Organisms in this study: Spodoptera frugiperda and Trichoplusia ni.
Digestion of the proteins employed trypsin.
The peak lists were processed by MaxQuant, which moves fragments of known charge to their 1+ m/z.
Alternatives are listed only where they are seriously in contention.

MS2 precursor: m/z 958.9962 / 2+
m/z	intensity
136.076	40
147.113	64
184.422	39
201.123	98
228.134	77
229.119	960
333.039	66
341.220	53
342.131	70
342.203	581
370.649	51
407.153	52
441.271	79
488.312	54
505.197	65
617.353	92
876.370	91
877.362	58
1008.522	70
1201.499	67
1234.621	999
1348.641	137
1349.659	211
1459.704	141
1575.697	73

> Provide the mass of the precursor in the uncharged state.
1915.978 Da, found by subtracting 1.00728 from the m/z and multiplying the difference by 2.

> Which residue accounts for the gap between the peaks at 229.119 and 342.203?
Observed difference: 113.084. Matching residue: leucine or isoleucine (L/I). Residue mass: 113.084.

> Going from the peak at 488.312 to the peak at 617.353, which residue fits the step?
Gap of 129.041 observed, consistent with residue mass 129.043 for glutamate (E).

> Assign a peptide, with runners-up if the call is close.
VELVQNPEDYIEEVIK, 0.99

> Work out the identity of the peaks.
y1 +K (147.113) | y4 +EVI (488.312) | y5 +E (617.353) | y8 +DYI (1008.522) | y10 +PE (1234.621) | b2 +VE (229.119) | b3 +L (342.203) | b4 +V (441.271) | y12-NH3 (1459.704) | a2 (201.123) | internal VQ (228.134) | internal LVQ (341.220) | internal PED (342.131) | internal PEDY (505.197) | Imm-Y (136.076)